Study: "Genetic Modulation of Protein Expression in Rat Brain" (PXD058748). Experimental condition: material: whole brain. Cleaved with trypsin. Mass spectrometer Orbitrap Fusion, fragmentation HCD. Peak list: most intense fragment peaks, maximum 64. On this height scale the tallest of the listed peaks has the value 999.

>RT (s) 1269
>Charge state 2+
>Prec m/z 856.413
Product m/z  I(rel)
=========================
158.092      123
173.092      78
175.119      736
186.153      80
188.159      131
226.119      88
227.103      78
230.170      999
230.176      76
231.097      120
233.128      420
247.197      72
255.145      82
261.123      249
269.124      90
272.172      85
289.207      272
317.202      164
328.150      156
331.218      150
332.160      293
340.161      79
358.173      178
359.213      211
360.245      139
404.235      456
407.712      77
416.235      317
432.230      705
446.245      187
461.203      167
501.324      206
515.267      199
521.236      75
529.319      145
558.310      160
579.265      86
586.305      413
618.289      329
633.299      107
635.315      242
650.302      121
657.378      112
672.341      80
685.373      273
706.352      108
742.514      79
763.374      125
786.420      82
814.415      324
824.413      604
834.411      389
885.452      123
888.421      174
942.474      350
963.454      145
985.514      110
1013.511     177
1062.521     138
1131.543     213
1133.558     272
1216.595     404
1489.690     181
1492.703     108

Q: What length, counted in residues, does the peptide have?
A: Number of residues: 14.

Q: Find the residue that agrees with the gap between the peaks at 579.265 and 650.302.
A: The separation is 71.037, consistent with alanine (A) at residue mass 71.037.

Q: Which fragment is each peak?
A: 175.119 (y1+ +R), 635.315 (y5+), 706.352 (y6+ +A), 763.374 (y7+ +G), 834.411 (y8+ +A), 963.454 (y9+ +E), 1062.521 (y10+ +V), 1133.558 (y11+ +A), 317.202 (b1+ +[TMT6plex]-S), 432.230 (b2+ +D), 579.265 (b3+ +M[Oxidation]), 650.302 (b4+ +A), 158.092 (y1-NH3+), 358.173 (y3-NH3+), 521.236 (y4-NH3+), 618.289 (y5-NH3+), 1216.595 (y12-CH4SO+), 515.267 (b3-CH4SO+), 586.305 (b4-CH4SO+), 685.373 (b5-CH4SO+), 814.415 (b6-CH4SO+), 885.452 (b7-CH4SO+), 942.474 (b8-CH4SO+), 1013.511 (b9-CH4SO+), 289.207 (a1+), 404.235 (a2+), 824.413 (precursor-CH4SO++), 226.119 (int GAP), 332.160 (int APY), 461.203 (int PYAE), 230.170 (intact tag)

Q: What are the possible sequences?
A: [TMT6plex]-SDM[Oxidation]AVEAGAPYAER (very strong, 99%)

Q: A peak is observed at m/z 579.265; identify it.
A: The annotation at m/z 579.265 is b3+, which stands for the first 3 residues (SDM), charge 1+.

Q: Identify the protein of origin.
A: Immunoglobulin superfamily member 8 (Igsf8, A0A8I6ANQ3), residues 272 to 285.

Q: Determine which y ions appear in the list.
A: y1, y5, y6, y7, y8, y9, y10 and y11.